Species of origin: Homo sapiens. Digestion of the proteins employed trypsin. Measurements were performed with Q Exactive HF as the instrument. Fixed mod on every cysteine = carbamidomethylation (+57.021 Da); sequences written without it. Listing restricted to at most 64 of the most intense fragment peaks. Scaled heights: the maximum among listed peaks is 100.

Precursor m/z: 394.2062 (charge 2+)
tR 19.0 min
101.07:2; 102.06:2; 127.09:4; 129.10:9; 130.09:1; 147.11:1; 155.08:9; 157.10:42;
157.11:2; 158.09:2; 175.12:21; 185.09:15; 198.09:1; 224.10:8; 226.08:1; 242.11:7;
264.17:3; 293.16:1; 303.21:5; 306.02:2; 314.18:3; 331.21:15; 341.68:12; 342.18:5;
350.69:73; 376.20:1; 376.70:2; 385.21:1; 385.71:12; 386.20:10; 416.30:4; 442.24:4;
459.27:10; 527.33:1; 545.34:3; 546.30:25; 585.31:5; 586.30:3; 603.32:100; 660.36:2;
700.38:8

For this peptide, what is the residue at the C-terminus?
R, that is, arginine.

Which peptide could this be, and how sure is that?
SPGSQGVR
ID confidence: confident, 99%

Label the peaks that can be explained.
603.32 (y6); 350.69 (y7++); 157.10 (a2); 546.30 (y5); 175.12 (y1); 331.21 (y3); 185.09 (b2); 341.68 (y7-H2O++); 459.27 (y4); 155.08 (internal PG); 700.38 (y7); 224.10 (b3-H2O); 242.11 (b3); 585.31 (y6-H2O); 127.09 (internal PG-CO); 442.24 (y4-NH3); 314.18 (y3-NH3); 158.09 (y1-NH3); 101.07 (imm. Q); 385.21 (precursor-H2O++); 293.16 (y6-H2O++)